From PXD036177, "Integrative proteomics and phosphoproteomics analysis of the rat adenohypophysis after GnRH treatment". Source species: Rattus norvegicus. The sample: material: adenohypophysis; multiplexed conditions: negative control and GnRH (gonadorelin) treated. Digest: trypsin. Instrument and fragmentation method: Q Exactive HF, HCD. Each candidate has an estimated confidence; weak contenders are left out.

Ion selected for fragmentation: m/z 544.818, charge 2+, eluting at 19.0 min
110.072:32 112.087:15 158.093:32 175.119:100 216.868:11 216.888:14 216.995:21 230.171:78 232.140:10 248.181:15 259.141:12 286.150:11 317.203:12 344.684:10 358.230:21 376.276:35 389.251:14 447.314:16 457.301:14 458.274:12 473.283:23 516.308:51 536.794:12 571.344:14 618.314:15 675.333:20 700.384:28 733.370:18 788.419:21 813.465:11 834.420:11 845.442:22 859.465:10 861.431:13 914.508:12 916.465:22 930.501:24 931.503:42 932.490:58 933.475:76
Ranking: {"(+229.16)-GAVNELTR": 0.99}
Share of listed intensity explained: 35%
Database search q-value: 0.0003
Protein: Plasminogen activator inhibitor 1 (Serpine1, P20961)
Neutral mass: 1087.621 Da
Order taken from the database: G1-A2
Fragment matches:
Imm-R-NH3: 112.087
y1-NH3: 158.093
y1: 175.119
tag ion: 230.171
y2-NH3: 259.141
b2: 358.230
y3: 389.251
b3: 457.301
b4: 571.344
b5: 700.384
b6: 813.465
b7: 914.508